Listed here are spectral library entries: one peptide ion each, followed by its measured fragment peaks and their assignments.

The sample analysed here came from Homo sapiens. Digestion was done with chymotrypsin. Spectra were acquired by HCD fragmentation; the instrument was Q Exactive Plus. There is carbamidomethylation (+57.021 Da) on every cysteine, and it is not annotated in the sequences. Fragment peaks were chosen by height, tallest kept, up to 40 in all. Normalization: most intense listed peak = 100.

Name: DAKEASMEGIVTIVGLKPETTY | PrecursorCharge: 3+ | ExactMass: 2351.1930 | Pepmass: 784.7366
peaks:
120.081 41
129.102 100
136.075 37 <imm. Y>
143.118 13
165.054 24
166.086 13
182.081 56 <y1>
183.113 21 <internal VT-H2O>
187.144 24 <internal TI-CO>
201.123 17 <internal VT>
203.103 13 <internal TT>
215.139 18 <internal TI>
227.102 19 <internal PE>
229.154 20
283.128 29 <y2>
296.196 15
328.150 18 <internal PET>
460.194 19 <b9++>
502.738 24
515.243 19 <b5>
516.736 22 <b10++>
566.267 14 <b11++>
592.260 14 <y5-H2O>
607.789 37 <b12-H2O++>
608.282 19 <b12-NH3++>
610.271 86 <y5>
616.794 25 <b12++>
733.316 16 <b7>
738.365 37 <y6>
767.406 14
851.452 18 <y7>
862.354 14 <b8>
908.471 75 <y8>
919.380 60 <b9>
1007.539 65 <y9>
1032.464 53 <b10>
1131.528 17 <b11>
1214.569 31 <b12-H2O>
1221.668 16 <y11>
1232.579 16 <b12>
Reliability: high

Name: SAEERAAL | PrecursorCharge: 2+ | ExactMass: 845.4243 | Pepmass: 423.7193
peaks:
102.055 7 <imm. E>
110.072 2
129.102 9
130.050 2
131.081 99 <a2>
132.102 19 <y1>
136.076 2
159.076 51 <b2>
173.092 5 <internal AE-CO>
201.087 4 <internal AE>
203.139 5 <y2>
210.025 2
287.135 2 <b5++>
300.658 3
344.173 4
371.198 2 <y7-H2O++>
380.202 2 <y7++>
415.193 3 <internal EER>
428.223 2 <internal ERAA>
430.276 8 <y4>
446.239 2
468.219 4
486.229 2 <internal AEER>
503.259 2
529.274 2
539.254 9
541.308 2 <y5-H2O>
557.267 6
559.319 42 <y5>
573.263 5 <b5>
575.278 4
616.307 2 <a6>
628.302 5
644.299 6 <b6>
670.350 16 <y6-H2O>
687.337 7 <a7>
688.362 100 <y6>
715.333 12 <b7>
759.399 13 <y7>
784.100 2
Reliability: high

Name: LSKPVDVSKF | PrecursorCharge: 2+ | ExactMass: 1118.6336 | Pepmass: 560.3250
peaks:
101.072 5
102.055 4
110.072 29
115.087 3
120.081 19 <imm. F>
129.102 100
132.102 4
136.076 12
165.055 4
166.086 11 <y1>
171.076 10
173.128 6 <a2>
182.081 8
182.130 4
183.113 6 <b2-H2O>
188.071 3
189.087 4
197.129 4
198.124 8
200.140 5
201.124 6 <b2>
210.026 5
216.134 26
294.180 5 <y2>
312.155 7 <internal PVD>
348.204 4
381.215 5 <y3>
383.230 4
411.224 7 <internal PVDV>
460.264 5 <y8++>
491.296 4
498.258 6 <internal PVDVS>
511.798 6
517.249 4
520.287 8
554.285 4
626.354 9 <internal PVDVSK>
791.428 27 <y7>
815.377 5
1033.483 10
Reliability: high